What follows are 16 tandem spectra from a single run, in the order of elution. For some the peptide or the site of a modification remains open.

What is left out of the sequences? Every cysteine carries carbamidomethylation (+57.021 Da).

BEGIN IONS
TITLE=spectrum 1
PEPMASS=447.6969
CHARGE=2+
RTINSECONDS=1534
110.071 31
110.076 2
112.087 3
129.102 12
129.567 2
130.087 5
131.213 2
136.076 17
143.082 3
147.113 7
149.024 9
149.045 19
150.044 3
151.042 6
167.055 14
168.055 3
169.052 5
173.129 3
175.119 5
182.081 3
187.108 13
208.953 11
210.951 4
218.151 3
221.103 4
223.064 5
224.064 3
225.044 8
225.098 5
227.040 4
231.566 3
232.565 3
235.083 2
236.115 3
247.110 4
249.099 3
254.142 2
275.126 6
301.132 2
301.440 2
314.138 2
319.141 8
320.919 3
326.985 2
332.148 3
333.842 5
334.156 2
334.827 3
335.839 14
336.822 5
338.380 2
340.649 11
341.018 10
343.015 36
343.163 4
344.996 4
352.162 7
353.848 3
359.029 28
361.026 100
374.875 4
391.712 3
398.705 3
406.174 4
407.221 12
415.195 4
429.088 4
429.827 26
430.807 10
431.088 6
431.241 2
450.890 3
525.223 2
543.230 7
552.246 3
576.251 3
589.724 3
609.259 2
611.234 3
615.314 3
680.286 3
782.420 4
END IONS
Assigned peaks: 110.071 is immonium H, 136.076 is immonium Y, 182.081 is y1, 187.108 is a2, 301.132 is y2-H2O, 319.141 is y2, 334.156 is b3-H2O, 340.649 is y5^2, 352.162 is b3, 406.174 is y3, 525.223 is y4-H2O, 543.230 is y4, 576.251 is b5, 680.286 is y5
Suggested sequence: DVHHSHY (70%)

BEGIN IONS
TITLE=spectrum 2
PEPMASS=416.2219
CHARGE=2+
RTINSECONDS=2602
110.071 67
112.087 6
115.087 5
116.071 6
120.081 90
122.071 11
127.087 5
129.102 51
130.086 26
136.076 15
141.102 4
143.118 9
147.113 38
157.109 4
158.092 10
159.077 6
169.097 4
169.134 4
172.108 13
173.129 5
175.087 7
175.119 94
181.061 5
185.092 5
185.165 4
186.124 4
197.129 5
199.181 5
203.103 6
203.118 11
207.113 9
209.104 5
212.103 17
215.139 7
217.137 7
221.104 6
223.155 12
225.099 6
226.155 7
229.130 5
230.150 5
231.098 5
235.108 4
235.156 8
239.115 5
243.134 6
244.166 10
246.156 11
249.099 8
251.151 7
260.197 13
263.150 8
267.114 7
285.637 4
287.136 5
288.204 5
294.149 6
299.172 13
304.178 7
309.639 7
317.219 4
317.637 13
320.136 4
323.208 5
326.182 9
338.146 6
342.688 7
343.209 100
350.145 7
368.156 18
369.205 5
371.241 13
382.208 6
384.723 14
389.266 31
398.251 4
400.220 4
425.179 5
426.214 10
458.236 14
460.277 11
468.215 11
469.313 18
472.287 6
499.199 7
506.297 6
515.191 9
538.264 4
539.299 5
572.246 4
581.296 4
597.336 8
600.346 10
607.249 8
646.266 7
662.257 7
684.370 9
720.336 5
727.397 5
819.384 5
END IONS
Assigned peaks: 110.071 is immonium H, 120.081 is immonium F, 129.102 is y1-H2O, 130.086 is y1-NH3, 147.113 is y1, 207.113 is a2, 235.108 is b2, 260.197 is y2, 299.172 is y5^2, 320.136 is internal HAE-H2O, 338.146 is internal HAE, 342.688 is y6^2, 425.179 is internal SHAE, 460.277 is y4, 572.246 is b5, 597.336 is y5, 684.370 is y6
Suggested sequence: FSHAELK (40%)

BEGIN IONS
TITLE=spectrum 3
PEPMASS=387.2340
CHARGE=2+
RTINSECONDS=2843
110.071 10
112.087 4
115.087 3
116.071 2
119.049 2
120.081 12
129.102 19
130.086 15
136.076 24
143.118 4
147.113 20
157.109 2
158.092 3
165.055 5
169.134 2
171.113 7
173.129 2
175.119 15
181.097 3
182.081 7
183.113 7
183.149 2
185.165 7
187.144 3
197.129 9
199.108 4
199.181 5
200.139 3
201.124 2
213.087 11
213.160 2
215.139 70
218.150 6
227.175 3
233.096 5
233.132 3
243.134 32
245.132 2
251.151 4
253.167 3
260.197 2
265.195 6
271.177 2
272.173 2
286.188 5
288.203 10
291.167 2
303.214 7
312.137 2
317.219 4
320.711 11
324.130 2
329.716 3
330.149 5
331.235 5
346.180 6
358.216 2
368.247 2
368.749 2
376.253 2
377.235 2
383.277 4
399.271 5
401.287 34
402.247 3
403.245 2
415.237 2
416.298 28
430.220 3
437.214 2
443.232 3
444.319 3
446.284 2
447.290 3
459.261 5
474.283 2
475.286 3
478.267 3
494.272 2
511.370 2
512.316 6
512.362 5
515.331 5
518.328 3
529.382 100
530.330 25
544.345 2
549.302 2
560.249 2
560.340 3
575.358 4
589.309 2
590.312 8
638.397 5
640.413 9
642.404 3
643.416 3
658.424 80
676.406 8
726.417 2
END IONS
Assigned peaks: 129.102 is y1-H2O, 130.086 is y1-NH3, 147.113 is y1, 171.113 is a2, 181.097 is b2-H2O, 199.108 is b2, 200.139 is y2-H2O, 201.124 is y2-NH3, 218.150 is y2, 312.137 is b3-H2O, 330.149 is b3, 331.235 is y3, 415.237 is a4, 443.232 is b4, 444.319 is y4, 575.358 is y5, 676.406 is y6
Suggested sequence: PTMIIAK (90%)
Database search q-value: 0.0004

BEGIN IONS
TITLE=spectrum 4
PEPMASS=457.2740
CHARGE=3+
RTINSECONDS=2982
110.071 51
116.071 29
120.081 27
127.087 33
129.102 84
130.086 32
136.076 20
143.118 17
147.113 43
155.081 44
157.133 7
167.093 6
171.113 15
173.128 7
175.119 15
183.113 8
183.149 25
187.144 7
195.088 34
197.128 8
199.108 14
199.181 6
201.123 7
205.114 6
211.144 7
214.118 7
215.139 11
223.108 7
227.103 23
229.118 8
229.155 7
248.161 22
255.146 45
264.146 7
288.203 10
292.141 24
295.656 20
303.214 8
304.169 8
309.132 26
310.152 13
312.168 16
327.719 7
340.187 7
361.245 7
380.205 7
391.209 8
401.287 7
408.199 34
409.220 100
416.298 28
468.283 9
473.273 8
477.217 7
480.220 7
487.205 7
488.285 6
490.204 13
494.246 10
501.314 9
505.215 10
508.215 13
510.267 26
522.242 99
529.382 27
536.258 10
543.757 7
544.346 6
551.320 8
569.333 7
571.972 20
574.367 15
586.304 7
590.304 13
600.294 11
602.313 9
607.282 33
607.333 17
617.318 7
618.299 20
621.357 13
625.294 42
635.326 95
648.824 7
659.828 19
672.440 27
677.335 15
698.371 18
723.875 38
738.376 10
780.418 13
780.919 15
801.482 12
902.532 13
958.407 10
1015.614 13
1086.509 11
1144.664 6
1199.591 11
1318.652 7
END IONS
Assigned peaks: 129.102 is y1-H2O, 130.086 is y1-NH3, 147.113 is y1, 303.214 is y2, 327.719 is y5-H2O^2, 416.298 is y3, 468.283 is b4, 529.382 is y4, 551.320 is b5-H2O, 569.333 is b5, 621.357 is y10^2, 672.440 is y5, 698.371 is b6, 801.482 is y6, 902.532 is y7, 1015.614 is y8, 1144.664 is y9
Suggested sequence: KPELTEE[+14.0157]LIRK (40%)

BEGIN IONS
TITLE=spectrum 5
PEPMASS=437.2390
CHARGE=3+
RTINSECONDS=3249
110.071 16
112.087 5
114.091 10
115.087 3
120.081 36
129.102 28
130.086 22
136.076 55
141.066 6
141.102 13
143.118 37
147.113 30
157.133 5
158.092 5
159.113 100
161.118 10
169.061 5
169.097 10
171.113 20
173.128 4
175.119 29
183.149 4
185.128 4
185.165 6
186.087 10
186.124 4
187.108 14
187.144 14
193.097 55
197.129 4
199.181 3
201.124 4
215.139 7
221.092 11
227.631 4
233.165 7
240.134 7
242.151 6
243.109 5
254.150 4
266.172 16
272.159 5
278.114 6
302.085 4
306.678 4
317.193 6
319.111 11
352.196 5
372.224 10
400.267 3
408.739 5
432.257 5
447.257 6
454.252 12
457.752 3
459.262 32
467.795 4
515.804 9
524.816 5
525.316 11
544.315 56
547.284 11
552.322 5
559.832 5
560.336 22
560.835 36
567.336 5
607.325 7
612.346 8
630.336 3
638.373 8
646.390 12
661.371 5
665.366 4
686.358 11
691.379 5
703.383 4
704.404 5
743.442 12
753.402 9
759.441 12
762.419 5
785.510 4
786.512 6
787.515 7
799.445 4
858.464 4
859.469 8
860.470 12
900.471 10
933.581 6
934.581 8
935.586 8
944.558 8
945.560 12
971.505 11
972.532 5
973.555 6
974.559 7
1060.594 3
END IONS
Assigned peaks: 110.071 is immonium H, 112.087 is immonium R-NH3, 120.081 is immonium F, 141.102 is a2, 158.092 is y1-NH3, 169.097 is b2, 175.119 is y1, 227.631 is y4^2, 240.134 is b3, 317.193 is y3, 454.252 is y4, 567.336 is y5, 638.373 is y6, 753.402 is y7, 900.471 is y8, 971.505 is y9
Suggested sequence: PAAVAFDALHAAR (98%)
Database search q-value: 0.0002

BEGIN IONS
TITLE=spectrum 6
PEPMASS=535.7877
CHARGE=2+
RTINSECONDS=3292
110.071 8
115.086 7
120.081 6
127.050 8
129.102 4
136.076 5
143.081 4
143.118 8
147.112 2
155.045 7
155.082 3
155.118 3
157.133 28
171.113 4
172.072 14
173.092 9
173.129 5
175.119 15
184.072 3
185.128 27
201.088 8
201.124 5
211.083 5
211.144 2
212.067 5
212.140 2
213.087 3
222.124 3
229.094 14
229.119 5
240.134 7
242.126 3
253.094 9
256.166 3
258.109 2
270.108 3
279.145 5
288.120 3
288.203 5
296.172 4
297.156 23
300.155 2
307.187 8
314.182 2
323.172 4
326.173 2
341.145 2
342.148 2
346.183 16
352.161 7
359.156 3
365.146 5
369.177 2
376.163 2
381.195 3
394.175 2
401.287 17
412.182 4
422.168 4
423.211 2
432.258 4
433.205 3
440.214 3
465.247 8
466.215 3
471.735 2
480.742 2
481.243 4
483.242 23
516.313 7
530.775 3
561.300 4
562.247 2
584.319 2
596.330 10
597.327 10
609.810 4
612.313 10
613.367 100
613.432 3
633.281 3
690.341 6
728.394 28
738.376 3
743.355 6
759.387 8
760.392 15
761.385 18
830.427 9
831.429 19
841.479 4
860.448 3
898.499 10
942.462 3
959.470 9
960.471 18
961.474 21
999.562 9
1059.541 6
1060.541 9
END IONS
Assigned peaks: 155.045 is b2-NH3, 172.072 is b2, 175.119 is y1, 211.083 is b3-H2O, 212.067 is b3-NH3, 229.094 is b3, 288.203 is y2, 307.187 is y5^2, 326.173 is internal LDP, 401.287 is y3, 516.313 is y4, 613.367 is y5, 728.394 is y6, 841.479 is y7, 898.499 is y8
Suggested sequence: GNGLDPDIIR via the M+1 peak (99%)
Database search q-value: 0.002

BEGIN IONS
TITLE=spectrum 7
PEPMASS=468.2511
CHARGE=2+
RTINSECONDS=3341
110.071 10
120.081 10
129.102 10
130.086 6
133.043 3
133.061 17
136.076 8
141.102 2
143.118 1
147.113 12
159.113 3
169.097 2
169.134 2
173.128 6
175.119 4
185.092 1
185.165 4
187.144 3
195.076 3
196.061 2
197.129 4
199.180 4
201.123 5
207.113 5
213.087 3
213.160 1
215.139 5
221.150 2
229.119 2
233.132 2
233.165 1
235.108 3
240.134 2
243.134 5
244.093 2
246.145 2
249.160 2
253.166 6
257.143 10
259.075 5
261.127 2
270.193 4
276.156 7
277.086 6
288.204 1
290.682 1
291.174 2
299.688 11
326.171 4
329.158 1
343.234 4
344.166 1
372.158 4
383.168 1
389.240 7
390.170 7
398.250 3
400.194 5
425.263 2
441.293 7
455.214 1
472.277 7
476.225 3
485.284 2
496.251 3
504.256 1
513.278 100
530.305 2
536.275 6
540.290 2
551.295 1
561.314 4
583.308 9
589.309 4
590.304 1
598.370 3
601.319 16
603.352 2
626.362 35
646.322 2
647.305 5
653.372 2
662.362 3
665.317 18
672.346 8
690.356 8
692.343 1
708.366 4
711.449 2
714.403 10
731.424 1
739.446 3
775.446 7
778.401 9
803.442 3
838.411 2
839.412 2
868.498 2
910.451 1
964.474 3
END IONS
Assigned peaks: 120.081 is immonium F, 133.061 is y1, 229.119 is y2-NH3, 246.145 is y2, 329.158 is b3, 476.225 is b4, 561.314 is a5, 589.309 is b5, 662.362 is a6, 672.346 is b6-H2O, 690.356 is b6, 775.446 is a7, 803.442 is b7
Suggested sequence: GRDFITLN (55%)

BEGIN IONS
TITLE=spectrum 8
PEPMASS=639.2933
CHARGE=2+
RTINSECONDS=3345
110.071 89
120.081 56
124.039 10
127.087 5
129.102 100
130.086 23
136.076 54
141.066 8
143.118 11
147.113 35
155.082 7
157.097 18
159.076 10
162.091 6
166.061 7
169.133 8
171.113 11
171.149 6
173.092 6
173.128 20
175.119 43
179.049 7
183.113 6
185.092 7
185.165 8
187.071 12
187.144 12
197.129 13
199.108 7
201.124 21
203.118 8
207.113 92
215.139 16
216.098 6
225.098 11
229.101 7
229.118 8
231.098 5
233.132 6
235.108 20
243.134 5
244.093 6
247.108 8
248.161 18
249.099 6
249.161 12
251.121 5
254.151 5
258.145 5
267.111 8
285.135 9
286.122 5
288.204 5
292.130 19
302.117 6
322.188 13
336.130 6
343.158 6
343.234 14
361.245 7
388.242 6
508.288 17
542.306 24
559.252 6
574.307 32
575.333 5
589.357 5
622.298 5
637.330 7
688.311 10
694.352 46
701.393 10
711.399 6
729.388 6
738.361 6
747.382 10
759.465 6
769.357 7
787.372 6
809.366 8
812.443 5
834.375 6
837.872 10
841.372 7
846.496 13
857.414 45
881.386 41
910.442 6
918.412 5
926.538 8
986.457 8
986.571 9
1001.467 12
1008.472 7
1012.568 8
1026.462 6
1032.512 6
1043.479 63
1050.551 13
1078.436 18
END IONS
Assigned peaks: 120.081 is immonium F, 136.076 is immonium Y, 175.119 is y1, 207.113 is a2, 235.108 is b2, 244.093 is internal GEG, 288.204 is y2, 292.130 is b3, 508.288 is y4, 637.330 is y5, 694.352 is y6, 857.414 is y7, 986.457 is y8, 1026.462 is y9-NH3, 1043.479 is y9
Suggested sequence: SFGEYGEGYLR (99%)
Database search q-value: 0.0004

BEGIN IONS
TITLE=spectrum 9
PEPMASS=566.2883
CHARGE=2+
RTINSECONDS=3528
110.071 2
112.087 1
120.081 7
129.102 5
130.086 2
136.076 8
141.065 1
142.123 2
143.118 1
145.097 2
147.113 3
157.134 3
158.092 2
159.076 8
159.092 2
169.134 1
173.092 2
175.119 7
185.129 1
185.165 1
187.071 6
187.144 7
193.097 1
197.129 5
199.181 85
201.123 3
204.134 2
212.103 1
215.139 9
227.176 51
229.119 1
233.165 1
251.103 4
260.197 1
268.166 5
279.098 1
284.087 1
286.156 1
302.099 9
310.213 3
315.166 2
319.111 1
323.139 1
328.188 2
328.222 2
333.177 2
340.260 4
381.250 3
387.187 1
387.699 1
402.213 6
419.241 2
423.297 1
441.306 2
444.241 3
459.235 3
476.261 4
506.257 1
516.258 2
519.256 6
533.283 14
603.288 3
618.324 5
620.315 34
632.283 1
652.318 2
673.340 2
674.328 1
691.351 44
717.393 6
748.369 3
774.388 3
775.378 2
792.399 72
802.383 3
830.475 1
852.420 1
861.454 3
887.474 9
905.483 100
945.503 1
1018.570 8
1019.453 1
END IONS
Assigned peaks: 129.102 is y1-H2O, 130.086 is y1-NH3, 147.113 is y1, 159.076 is a2, 159.092 is immonium W, 187.071 is b2, 204.134 is y2, 284.087 is b3-H2O, 302.099 is b3, 315.166 is y3-H2O, 333.177 is y3, 519.256 is y4, 618.324 is y5, 717.393 is y6, 830.475 is y7, 945.503 is y8
Suggested sequence: DADIVVWEGK (90%)
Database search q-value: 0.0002

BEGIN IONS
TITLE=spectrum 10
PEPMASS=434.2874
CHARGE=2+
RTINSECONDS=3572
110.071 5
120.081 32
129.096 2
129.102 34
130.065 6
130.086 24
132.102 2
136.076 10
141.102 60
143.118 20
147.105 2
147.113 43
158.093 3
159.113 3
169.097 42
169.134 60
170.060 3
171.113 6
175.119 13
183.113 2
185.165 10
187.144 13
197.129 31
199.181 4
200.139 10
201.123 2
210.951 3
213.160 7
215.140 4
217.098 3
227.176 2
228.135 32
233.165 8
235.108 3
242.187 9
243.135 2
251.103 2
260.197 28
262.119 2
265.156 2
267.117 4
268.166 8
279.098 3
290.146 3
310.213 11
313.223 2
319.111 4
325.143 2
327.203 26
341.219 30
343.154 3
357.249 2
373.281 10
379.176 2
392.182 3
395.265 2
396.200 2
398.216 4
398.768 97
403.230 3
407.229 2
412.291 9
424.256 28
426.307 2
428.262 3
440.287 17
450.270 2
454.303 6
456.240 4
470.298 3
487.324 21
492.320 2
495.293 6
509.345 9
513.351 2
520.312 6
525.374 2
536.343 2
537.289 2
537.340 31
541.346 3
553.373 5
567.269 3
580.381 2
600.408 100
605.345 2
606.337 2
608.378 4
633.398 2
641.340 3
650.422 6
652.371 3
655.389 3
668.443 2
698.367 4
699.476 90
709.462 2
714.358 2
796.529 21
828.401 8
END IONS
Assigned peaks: 129.102 is y1-H2O, 130.086 is y1-NH3, 141.102 is a2, 147.113 is y1, 169.097 is b2, 169.134 is internal PV-CO, 185.165 is internal VL-CO, 197.129 is internal PV, 199.181 is internal IL-CO, 200.139 is internal LN-CO, 213.160 is internal VL, 227.176 is internal IL, 228.135 is internal LN, 242.187 is y2-H2O, 260.197 is y2, 268.166 is b3, 310.213 is internal PVL, 327.203 is internal VLN, 341.219 is internal LNI, 373.281 is y3, 398.768 is y7^2, 424.256 is internal PVLN, 440.287 is internal VLNI, 454.303 is internal LNIL, 470.298 is y4-NH3, 487.324 is y4, 495.293 is b5, 537.340 is internal PVLNI, 580.381 is a6, 600.408 is y5, 608.378 is b6, 650.422 is internal PVLNIL, 699.476 is y6, 796.529 is y7
Suggested sequence: APVLNILK (99%)
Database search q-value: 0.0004

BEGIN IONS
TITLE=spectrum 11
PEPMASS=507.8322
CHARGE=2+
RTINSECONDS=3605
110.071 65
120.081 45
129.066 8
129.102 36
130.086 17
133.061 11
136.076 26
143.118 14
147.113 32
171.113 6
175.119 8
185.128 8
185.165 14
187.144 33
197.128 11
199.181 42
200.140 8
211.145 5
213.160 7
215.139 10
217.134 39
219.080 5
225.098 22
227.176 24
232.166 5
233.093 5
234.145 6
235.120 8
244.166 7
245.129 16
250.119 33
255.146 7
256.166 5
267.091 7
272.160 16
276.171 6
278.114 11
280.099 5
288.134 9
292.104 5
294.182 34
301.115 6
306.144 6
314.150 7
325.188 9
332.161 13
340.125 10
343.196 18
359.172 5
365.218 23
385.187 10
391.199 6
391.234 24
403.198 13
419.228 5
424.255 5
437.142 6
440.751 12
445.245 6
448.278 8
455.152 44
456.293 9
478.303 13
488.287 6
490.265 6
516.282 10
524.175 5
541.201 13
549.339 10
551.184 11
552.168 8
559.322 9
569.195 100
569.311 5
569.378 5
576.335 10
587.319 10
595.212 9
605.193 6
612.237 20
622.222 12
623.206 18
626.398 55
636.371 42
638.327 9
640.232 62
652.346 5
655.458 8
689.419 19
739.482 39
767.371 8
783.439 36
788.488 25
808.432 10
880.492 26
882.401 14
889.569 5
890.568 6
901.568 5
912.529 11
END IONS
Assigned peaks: 129.102 is y1-H2O, 130.086 is y1-NH3, 147.113 is y1, 199.181 is a2, 227.176 is b2, 234.145 is y2, 448.278 is y4, 576.335 is y5, 689.419 is y6, 788.488 is y7, 901.568 is y8
Suggested sequence: LLVIQTLSK (90%)
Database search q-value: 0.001

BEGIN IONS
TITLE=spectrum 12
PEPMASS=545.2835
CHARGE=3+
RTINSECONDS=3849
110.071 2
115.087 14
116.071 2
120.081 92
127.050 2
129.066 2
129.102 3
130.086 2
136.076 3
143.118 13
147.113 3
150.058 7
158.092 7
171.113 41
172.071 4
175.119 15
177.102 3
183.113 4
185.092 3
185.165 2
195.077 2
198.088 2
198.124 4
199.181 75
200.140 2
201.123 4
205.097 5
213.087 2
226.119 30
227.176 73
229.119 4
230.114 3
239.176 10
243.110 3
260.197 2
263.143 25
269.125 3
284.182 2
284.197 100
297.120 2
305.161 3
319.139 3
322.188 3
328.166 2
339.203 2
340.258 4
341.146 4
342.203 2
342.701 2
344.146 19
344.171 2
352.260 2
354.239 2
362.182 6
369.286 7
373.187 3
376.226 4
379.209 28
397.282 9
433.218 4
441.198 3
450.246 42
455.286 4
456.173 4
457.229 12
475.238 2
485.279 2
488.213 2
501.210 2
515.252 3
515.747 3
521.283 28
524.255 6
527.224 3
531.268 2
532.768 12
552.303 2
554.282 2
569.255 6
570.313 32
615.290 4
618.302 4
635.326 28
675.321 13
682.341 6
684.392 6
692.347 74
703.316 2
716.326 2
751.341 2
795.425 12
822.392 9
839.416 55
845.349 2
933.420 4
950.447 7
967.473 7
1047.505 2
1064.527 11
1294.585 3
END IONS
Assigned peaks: none
Suggested sequence: no reliable match

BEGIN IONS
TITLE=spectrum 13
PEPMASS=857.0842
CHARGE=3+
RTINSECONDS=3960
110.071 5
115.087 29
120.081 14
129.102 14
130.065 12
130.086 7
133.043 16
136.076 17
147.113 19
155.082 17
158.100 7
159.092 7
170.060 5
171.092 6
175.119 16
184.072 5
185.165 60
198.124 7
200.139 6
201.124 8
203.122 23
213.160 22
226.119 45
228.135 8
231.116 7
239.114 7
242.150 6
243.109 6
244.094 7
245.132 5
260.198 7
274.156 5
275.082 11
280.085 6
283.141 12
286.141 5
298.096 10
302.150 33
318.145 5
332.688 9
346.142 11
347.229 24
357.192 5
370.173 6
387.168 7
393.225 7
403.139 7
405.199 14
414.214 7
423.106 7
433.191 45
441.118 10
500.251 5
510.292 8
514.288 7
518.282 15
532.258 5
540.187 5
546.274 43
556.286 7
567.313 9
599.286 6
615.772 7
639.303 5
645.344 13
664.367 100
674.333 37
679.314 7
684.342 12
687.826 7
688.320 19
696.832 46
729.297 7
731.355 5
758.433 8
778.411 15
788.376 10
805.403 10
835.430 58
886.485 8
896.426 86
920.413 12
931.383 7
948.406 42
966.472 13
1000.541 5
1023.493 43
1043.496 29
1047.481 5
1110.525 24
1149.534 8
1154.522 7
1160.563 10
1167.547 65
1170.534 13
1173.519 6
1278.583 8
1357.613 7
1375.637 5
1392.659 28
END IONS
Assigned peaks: 120.081 is immonium F, 129.102 is y1-H2O, 130.086 is y1-NH3, 133.043 is immonium C(cam), 136.076 is immonium Y, 147.113 is y1, 155.082 is internal PG, 185.165 is a2, 198.124 is internal PQ-CO, 201.124 is internal SI, 213.160 is b2, 226.119 is internal PQ, 242.150 is internal IQ, 243.109 is internal QGG, 260.198 is y2, 275.082 is internal GGC, 283.141 is internal PQG, 302.150 is internal PGF, 318.145 is internal PGY, 332.688 is y6^2, 347.229 is y3, 370.173 is internal PQGS, 403.139 is internal QGGC, 510.292 is y4, 567.313 is y5, 639.303 is y13-H2O^2, 664.367 is y6, 687.826 is y14-H2O^2, 688.320 is y14-NH3^2, 696.832 is y14^2, 778.411 is y7, 835.430 is y8, 966.472 is y9, 1023.493 is y10, 1110.525 is y11, 1149.534 is y12-H2O, 1167.547 is y12, 1278.583 is y13-NH3, 1375.637 is y14-NH3, 1392.659 is y14
Suggested sequence: VIPGFM[+15.9949]IQGGCPQGSGMGNPGYSIK via the M+1 peak (75%); else VIPGFMIQGGCP[+15.9949]QGSGMGNPGYSIK via the M+1 peak (10%)

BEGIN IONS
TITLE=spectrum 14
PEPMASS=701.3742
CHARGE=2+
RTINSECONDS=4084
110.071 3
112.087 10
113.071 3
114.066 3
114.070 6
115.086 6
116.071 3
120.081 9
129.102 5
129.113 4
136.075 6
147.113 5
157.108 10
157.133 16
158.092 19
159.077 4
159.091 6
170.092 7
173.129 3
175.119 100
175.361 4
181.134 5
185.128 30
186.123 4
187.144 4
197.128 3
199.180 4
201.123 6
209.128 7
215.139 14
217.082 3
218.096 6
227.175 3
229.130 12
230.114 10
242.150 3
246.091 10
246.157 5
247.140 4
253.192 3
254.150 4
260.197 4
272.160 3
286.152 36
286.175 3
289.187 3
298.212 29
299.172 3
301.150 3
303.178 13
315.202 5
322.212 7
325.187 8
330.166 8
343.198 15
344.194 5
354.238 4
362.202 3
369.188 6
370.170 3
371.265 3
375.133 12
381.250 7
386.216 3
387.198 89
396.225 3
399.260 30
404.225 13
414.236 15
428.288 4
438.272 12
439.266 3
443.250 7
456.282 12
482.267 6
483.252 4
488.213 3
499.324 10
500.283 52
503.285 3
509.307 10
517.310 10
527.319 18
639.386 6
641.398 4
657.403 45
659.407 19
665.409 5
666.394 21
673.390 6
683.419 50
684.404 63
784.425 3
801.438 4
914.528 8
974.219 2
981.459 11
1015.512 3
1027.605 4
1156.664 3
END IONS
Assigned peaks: 129.102 is y1-H2O, 147.113 is y1, 201.123 is y2-NH3, 218.096 is a2, 246.091 is b2, 272.160 is y3-NH3, 289.187 is y3, 375.133 is b3, 488.213 is b4, 503.285 is y5, 673.390 is y7, 784.425 is y8-NH3, 801.438 is y8, 914.528 is y9, 1027.605 is y10, 1156.664 is y11
Suggested sequence: NMEIIQGIVDAAK (65%)

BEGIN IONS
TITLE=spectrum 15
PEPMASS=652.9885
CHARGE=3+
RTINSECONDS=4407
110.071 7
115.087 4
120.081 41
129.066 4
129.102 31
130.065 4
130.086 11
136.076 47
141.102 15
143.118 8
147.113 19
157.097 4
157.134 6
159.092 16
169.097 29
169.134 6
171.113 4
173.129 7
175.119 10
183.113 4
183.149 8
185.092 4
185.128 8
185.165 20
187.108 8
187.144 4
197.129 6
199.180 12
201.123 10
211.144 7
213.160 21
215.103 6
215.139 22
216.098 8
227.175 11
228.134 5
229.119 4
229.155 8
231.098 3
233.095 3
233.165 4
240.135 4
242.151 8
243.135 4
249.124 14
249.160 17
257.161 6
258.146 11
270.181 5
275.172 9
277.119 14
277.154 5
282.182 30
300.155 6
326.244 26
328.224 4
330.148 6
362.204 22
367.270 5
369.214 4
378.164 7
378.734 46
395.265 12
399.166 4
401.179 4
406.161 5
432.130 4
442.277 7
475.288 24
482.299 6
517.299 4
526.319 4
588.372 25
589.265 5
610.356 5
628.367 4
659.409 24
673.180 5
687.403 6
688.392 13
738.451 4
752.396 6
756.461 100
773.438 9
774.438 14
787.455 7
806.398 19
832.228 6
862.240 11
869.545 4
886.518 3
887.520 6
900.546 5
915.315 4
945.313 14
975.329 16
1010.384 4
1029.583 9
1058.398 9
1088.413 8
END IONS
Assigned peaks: 129.102 is y1-H2O, 130.086 is y1-NH3, 136.076 is immonium Y, 147.113 is y1, 249.160 is a2, 257.161 is y2-H2O, 258.146 is y2-NH3, 275.172 is y2, 277.154 is b2, 282.182 is internal IPA, 362.204 is y3, 378.734 is y7^2, 395.265 is internal IIPA, 475.288 is y4, 482.299 is internal PAILS, 588.372 is y5, 610.356 is internal PAILSQ, 659.409 is y6, 738.451 is y7-H2O, 756.461 is y7, 862.240 is b7, 869.545 is y8, 975.329 is b8, 1088.413 is b9
Suggested sequence: YLDNSSELIIPAILSQK, carrying an iron(III) ion in place of three protons (+52.911 Da) at an undetermined site (90%)

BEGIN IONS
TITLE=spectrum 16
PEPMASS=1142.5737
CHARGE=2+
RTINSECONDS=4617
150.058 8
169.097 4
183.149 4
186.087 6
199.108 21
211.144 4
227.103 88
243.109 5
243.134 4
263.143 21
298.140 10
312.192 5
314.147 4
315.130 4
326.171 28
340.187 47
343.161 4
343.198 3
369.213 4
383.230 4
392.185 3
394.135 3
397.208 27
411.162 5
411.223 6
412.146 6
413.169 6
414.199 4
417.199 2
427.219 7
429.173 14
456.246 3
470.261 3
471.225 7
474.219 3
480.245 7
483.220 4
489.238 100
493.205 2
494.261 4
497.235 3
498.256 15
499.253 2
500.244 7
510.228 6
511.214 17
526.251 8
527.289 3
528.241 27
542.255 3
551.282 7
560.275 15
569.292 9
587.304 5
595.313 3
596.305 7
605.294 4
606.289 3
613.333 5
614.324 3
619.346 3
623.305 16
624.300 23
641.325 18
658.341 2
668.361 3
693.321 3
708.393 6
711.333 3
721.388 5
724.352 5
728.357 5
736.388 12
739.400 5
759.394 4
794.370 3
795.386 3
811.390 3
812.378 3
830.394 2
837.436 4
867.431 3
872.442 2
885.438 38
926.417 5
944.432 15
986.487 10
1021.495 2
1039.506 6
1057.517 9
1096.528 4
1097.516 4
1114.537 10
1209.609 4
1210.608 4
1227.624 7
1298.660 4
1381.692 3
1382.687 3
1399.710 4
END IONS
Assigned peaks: 150.058 is y1, 169.097 is internal AP, 183.149 is internal PL-CO, 186.087 is b2, 199.108 is internal TP, 211.144 is internal PL, 227.103 is internal PE, 243.109 is b3, 243.134 is internal EL, 263.143 is y2, 298.140 is internal APE, 312.192 is internal TPL, 314.147 is b4, 315.130 is internal AGAD, 326.171 is internal PLD, 340.187 is internal PEL, 343.161 is internal GADV, 343.198 is internal GIAT, 383.230 is internal IATP, 392.185 is y3, 397.208 is internal PLDA, 411.162 is b5-H2O, 411.223 is internal APEL, 412.146 is b5-NH3, 413.169 is internal DAPE, 417.199 is internal ISTD, 427.219 is internal TPLD, 429.173 is b5, 471.225 is y4-H2O, 489.238 is y4, 494.261 is internal PLDAP, 500.244 is a6, 510.228 is b6-H2O, 511.214 is b6-NH3, 528.241 is b6, 560.275 is y5, 613.333 is a7, 623.305 is internal PLDAPE, 624.300 is b7-NH3, 641.325 is b7, 711.333 is b8-NH3, 728.357 is b8, 811.390 is b9-H2O, 812.378 is b9-NH3, 867.431 is y8-H2O, 885.438 is y8, 926.417 is b10-H2O, 944.432 is b10, 986.487 is y9, 1039.506 is b11-H2O, 1057.517 is b11, 1096.528 is b12-H2O, 1097.516 is b12-NH3, 1114.537 is b12, 1209.609 is b13-H2O, 1210.608 is b13-H2O+i, 1227.624 is b13, 1298.660 is b14, 1381.692 is b15-H2O, 1382.687 is b15-NH3, 1399.710 is b15
Suggested sequence: NAGADVISTDIGIATPLDAPELM (99%)
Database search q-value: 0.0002

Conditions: Species: Dehalobacter restrictus. The digesting enzyme was trypsin. MS2 spectra: HCD, acquired on Orbitrap Exploris 480.